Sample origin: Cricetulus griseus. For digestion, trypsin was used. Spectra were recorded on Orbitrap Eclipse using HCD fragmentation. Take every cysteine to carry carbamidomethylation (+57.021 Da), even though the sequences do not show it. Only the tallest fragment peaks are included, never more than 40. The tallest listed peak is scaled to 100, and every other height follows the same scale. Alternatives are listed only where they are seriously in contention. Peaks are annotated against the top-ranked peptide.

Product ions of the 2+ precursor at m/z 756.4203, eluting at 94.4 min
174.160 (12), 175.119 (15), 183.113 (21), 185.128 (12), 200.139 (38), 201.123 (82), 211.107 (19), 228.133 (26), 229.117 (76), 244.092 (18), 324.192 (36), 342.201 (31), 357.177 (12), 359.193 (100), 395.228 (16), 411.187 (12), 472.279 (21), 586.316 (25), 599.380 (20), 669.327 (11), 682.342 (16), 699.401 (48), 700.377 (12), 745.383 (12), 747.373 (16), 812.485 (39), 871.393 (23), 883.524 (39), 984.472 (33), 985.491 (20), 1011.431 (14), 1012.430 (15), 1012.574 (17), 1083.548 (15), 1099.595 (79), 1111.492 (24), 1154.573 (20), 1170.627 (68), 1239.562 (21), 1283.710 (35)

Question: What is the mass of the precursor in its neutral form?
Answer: 1510.826 Da. Working: subtract the proton mass 1.00728 from the m/z, then multiply by 2.

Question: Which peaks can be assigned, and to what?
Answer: y3 +PDK 359.193, y4 +I 472.279, y5 +N 586.316, y6 +L 699.401, y7 +I 812.485, y8 +A 883.524, y9 +E 1012.574, y10 +S 1099.595, y11 +A 1170.627, y12 +L 1283.710, b2 +EV 229.117, b3 +L 342.201, b2-18 211.107, b3-18 324.192, b4-18 395.228, b7-18 682.342, a2 201.123, int LA 185.128, int LN-28 200.139, int LN 228.133

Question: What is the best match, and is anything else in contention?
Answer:
#1 EVLASEAILNIPDK - 0.99

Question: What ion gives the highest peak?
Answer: The peak at m/z 359.193 is assigned to y3, which represents the last 3 residues (PDK), charge 1+.

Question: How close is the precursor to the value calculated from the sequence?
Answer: Taking 756.4194 as the calculated m/z, the error equals +1.2 ppm.

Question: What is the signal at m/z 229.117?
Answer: The ion at m/z 229.117 is b2, corresponding to the first 2 residues (EV), charge 1+.

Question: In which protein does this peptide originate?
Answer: Polycystin-2-like protein 1 (I79_016397, G3HZA1), residues 1202 to 1215; it is shared, with other genes numbering 2.